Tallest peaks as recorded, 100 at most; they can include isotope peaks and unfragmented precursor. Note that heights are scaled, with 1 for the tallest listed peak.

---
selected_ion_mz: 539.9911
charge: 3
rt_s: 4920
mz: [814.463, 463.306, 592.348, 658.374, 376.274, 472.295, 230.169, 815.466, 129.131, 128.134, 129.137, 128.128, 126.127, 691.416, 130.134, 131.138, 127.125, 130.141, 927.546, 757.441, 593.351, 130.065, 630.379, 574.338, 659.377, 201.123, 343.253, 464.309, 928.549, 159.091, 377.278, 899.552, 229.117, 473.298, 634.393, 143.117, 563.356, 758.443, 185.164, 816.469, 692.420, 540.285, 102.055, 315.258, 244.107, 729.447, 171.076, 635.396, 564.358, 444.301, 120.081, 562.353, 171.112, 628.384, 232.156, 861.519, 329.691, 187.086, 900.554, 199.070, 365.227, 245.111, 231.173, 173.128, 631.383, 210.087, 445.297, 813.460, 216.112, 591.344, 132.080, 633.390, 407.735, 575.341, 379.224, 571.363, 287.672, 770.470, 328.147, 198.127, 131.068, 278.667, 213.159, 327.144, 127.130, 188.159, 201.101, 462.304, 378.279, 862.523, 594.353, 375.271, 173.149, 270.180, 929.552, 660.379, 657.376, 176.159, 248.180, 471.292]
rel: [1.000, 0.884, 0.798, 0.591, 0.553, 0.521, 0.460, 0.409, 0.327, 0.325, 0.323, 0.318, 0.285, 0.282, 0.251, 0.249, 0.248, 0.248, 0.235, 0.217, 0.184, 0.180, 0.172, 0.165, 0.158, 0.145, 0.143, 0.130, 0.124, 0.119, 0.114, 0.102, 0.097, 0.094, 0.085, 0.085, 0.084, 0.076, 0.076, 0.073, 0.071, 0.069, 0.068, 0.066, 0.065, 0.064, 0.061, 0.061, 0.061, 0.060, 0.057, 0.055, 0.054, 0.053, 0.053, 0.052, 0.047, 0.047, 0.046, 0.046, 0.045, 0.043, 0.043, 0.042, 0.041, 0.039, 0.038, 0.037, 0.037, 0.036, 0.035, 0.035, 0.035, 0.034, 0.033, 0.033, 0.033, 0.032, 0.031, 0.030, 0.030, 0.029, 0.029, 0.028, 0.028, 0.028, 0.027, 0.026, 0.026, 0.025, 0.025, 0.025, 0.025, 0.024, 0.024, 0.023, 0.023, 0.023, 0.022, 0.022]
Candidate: (tmt)-LEWVGLVESK(tmt) (prob. 99%)
PTMs: a TMT 6/10/11-plex tag on the N-terminus and a TMT 6/10/11-plex tag on K10 | Theoretical neutral mass: 1616.9543 Da | Explained intensity: 86% | Bond coverage: 9 of 9 | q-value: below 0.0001 | Precursor neutral mass: 1616.951 Da
Fragment annotation: 102.055 [imm(E)] | 126.127 [reporter] | 127.125 [reporter] | 127.130 [reporter] | 128.128 [reporter] | 128.134 [reporter] | 129.131 [reporter] | 129.137 [reporter] | 130.134 [reporter] | 130.141 [reporter] | 131.138 [reporter] | 143.117 [int. GL-CO] | 159.091 [imm(W)] | 171.112 [int. GL] | 185.164 [int. LV-CO] | 201.123 [int. VE-CO] | 213.159 [int. LV] | 229.117 [int. VE] | 230.169 [intact tag] | 231.173 [intact tag iso1] | 232.156 [y2^2] | 270.180 [int. VGL] | 287.672 [y3-H2O^2] | 315.258 [a1] | 343.253 [b1] | 376.274 [y1] | 377.278 [y1 iso1] | 378.279 [y1 iso2] | 444.301 [a2] | 445.297 [y2-H2O] | 463.306 [y2] | 464.309 [y2 iso1] | 472.295 [b2] | 473.298 [b2 iso1] | 574.338 [y3-H2O] | 575.341 [y3-H2O iso1] | 592.348 [y3] | 593.351 [y3 iso1] | 594.353 [y3 iso2] | 630.379 [a3] | 631.383 [a3 iso1] | 658.374 [b3] | 659.377 [b3 iso1] | 660.379 [b3 iso2] | 691.416 [y4] | 692.420 [y4 iso1] | 729.447 [a4] | 757.441 [b4] | 758.443 [b4 iso1] | 814.463 [b5] | 815.466 [b5 iso1] | 816.469 [b5 iso2] | 861.519 [y6] | 862.523 [y6 iso1] | 899.552 [a6] | 900.554 [a6 iso1] | 927.546 [b6] | 928.549 [b6 iso1] | 929.552 [b6 iso2]

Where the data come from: The sample was obtained from Mus musculus. The sample: material: CD4+ T cell blasts; extract: streptavidin affinity purification; mixed: p110δ-AviTag vs control pull-down, unstimulated vs TCR-stimulated. The proteins had been digested by trypsin. Measured on Q Exactive Plus (HCD).